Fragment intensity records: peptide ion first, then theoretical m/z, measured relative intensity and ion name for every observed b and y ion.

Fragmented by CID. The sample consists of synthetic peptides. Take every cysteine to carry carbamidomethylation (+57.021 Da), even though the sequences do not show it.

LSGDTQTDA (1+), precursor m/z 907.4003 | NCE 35
m/z: 373.172; Int: 2.0 "b4"
m/z: 434.188; Int: 7.0 "y4"
m/z: 474.219; Int: 8.0 "b5"
m/z: 535.236; Int: 8.0 "y5"
m/z: 602.278; Int: 31.0 "b6"
m/z: 650.263; Int: 5.0 "y6"
m/z: 703.326; Int: 20.0 "b7"
m/z: 707.284; Int: 16.0 "y7"
m/z: 794.316; Int: 3.0 "y8"
m/z: 818.353; Int: 100.0 "b8"

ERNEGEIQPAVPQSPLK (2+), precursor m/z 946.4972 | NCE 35
m/z: 357.250; Int: 10.0 "y3"
m/z: 444.282; Int: 9.0 "y4"
m/z: 529.237; Int: 6.0 "b4"
m/z: 572.340; Int: 1.0 "y5"
m/z: 586.258; Int: 1.0 "b5"
m/z: 669.393; Int: 87.0 "y6"
m/z: 715.301; Int: 9.0 "b6"
m/z: 768.461; Int: 7.0 "y7"
m/z: 828.385; Int: 8.0 "b7"
m/z: 839.499; Int: 3.0 "y8"
m/z: 873.444; Int: 2.0 "b16^2+"
m/z: 881.976; Int: 17.0 "y16^2+"
m/z: 936.551; Int: 29.0 "y9"
m/z: 956.443; Int: 19.0 "b8"
m/z: 1053.496; Int: 1.0 "b9"
m/z: 1064.610; Int: 3.0 "y10"
m/z: 1124.533; Int: 8.0 "b10"
m/z: 1177.694; Int: 10.0 "y11"
m/z: 1223.601; Int: 100.0 "b11"
m/z: 1363.758; Int: 7.0 "y13"
m/z: 1448.713; Int: 6.0 "b13"
m/z: 1492.801; Int: 1.0 "y14"
m/z: 1535.745; Int: 8.0 "b14"
m/z: 1606.844; Int: 1.0 "y15"
m/z: 1745.882; Int: 2.0 "b16"

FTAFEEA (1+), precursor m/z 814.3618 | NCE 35
m/z: 249.123; Int: 3.0 "b2"
m/z: 320.160; Int: 6.0 "b3"
m/z: 348.140; Int: 10.0 "y3"
m/z: 467.229; Int: 17.0 "b4"
m/z: 495.209; Int: 14.0 "y4"
m/z: 566.246; Int: 18.0 "y5"
m/z: 596.271; Int: 61.0 "b5"
m/z: 667.293; Int: 5.0 "y6"
m/z: 725.314; Int: 100.0 "b6"

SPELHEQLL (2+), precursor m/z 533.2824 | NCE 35
m/z: 245.186; Int: 16.0 "y2"
m/z: 314.135; Int: 1.0 "b3"
m/z: 373.245; Int: 2.0 "y3"
m/z: 411.193; Int: 77.0 "b7^2+"
m/z: 427.219; Int: 4.0 "b4"
m/z: 441.240; Int: 2.0 "y7^2+"
m/z: 467.735; Int: 100.0 "b8^2+"
m/z: 489.766; Int: 6.0 "y8^2+"
m/z: 502.287; Int: 5.0 "y4"
m/z: 564.278; Int: 3.0 "b5"
m/z: 639.346; Int: 4.0 "y5"
m/z: 693.320; Int: 2.0 "b6"
m/z: 752.430; Int: 3.0 "y6"
m/z: 821.379; Int: 33.0 "b7"
m/z: 881.473; Int: 3.0 "y7"
m/z: 934.463; Int: 11.0 "b8"

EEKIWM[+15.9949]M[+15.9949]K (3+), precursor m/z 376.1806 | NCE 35
m/z: 147.113; Int: 1.0 "y1"
m/z: 221.095; Int: 1.0 "y3^2+"
m/z: 294.148; Int: 7.0 "y2"
m/z: 314.135; Int: 38.0 "y4^2+"
m/z: 370.677; Int: 100.0 "y5^2+"
m/z: 434.725; Int: 18.0 "y6^2+"
m/z: 441.184; Int: 33.0 "y3"
m/z: 490.714; Int: 2.0 "b7^2+"
m/z: 499.246; Int: 2.0 "y7^2+"
m/z: 627.263; Int: 12.0 "y4"

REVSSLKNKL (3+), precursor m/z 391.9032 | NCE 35
m/z: 132.102; Int: 10.0 "y1"
m/z: 251.671; Int: 6.7 "y4^2+"
m/z: 286.151; Int: 23.3 "b2"
m/z: 308.213; Int: 10.0 "y5^2+"
m/z: 336.687; Int: 10.0 "b6^2+"
m/z: 351.729; Int: 6.7 "y6^2+"
m/z: 374.240; Int: 60.0 "y3"
m/z: 385.219; Int: 6.7 "b3"
m/z: 444.779; Int: 6.7 "y8^2+"
m/z: 457.756; Int: 20.0 "b8^2+"
m/z: 472.251; Int: 16.7 "b4"
m/z: 502.335; Int: 43.3 "y4"
m/z: 521.804; Int: 100.0 "b9^2+"
m/z: 559.283; Int: 43.3 "b5"
m/z: 615.419; Int: 10.0 "y5"
m/z: 672.367; Int: 26.7 "b6"
m/z: 702.451; Int: 6.7 "y6"
m/z: 800.462; Int: 20.0 "b7"

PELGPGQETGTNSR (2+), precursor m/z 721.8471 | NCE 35
m/z: 227.103; Int: 18.0 "b2"
m/z: 262.151; Int: 4.0 "y2"
m/z: 340.187; Int: 21.0 "b3"
m/z: 376.194; Int: 6.0 "y3"
m/z: 397.208; Int: 11.0 "b4"
m/z: 477.242; Int: 8.0 "y4"
m/z: 494.261; Int: 2.0 "b5"
m/z: 523.747; Int: 47.0 "y10^2+"
m/z: 534.263; Int: 27.0 "y5"
m/z: 551.282; Int: 3.0 "b6"
m/z: 552.257; Int: 27.0 "y11^2+"
m/z: 608.799; Int: 100.0 "y12^2+"
m/z: 635.311; Int: 43.0 "y6"
m/z: 673.321; Int: 6.0 "y13^2+"
m/z: 679.341; Int: 13.0 "b7"
m/z: 764.353; Int: 45.0 "y7"
m/z: 808.384; Int: 12.0 "b8"
m/z: 892.412; Int: 16.0 "y8"
m/z: 909.431; Int: 5.0 "b9"
m/z: 949.433; Int: 11.0 "y9"
m/z: 966.453; Int: 2.0 "b10"
m/z: 1046.486; Int: 90.0 "y10"
m/z: 1067.500; Int: 2.0 "b11"
m/z: 1103.508; Int: 96.0 "y11"
m/z: 1181.543; Int: 2.0 "b12"
m/z: 1216.592; Int: 33.0 "y12"
m/z: 1268.575; Int: 2.0 "b13"
m/z: 1345.634; Int: 2.0 "y13"

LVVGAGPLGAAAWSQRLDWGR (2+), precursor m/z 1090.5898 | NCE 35
m/z: 418.220; Int: 30.0 "y3"
m/z: 533.247; Int: 2.0 "y4"
m/z: 646.331; Int: 2.0 "y5"
m/z: 737.371; Int: 2.0 "y13^2+"
m/z: 842.439; Int: 3.0 "y15^2+"
m/z: 870.950; Int: 4.0 "y16^2+"
m/z: 906.541; Int: 2.0 "b11"
m/z: 934.979; Int: 3.0 "y18^2+"
m/z: 977.578; Int: 2.0 "b12"
m/z: 984.514; Int: 6.0 "y19^2+"
m/z: 1017.522; Int: 3.0 "y8"
m/z: 1034.048; Int: 2.0 "y20^2+"
m/z: 1163.657; Int: 1.0 "b13"
m/z: 1274.639; Int: 2.0 "y10"
m/z: 1416.713; Int: 1.0 "y12"
m/z: 1534.849; Int: 4.0 "b16"
m/z: 1647.933; Int: 2.0 "b17"
m/z: 1762.960; Int: 100.0 "b18"

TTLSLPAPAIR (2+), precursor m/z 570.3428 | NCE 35
m/z: 403.219; Int: 3.0 "b4"
m/z: 456.293; Int: 3.0 "y4"
m/z: 469.295; Int: 4.0 "y9^2+"
m/z: 516.303; Int: 26.0 "b5"
m/z: 527.330; Int: 1.0 "y5"
m/z: 624.383; Int: 100.0 "y6"
m/z: 684.393; Int: 2.0 "b7"
m/z: 737.467; Int: 6.0 "y7"
m/z: 824.499; Int: 9.0 "y8"
m/z: 937.583; Int: 4.0 "y9"

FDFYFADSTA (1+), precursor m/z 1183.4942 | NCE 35
m/z: 410.171; Int: 3.0 "b3"
m/z: 573.234; Int: 3.0 "b4"
m/z: 611.267; Int: 10.0 "y6"
m/z: 720.303; Int: 20.0 "b5"
m/z: 774.330; Int: 8.0 "y7"
m/z: 791.340; Int: 27.0 "b6"
m/z: 906.367; Int: 45.0 "b7"
m/z: 921.399; Int: 4.0 "y8"
m/z: 993.399; Int: 52.0 "b8"
m/z: 1036.426; Int: 4.0 "y9"
m/z: 1094.447; Int: 100.0 "b9"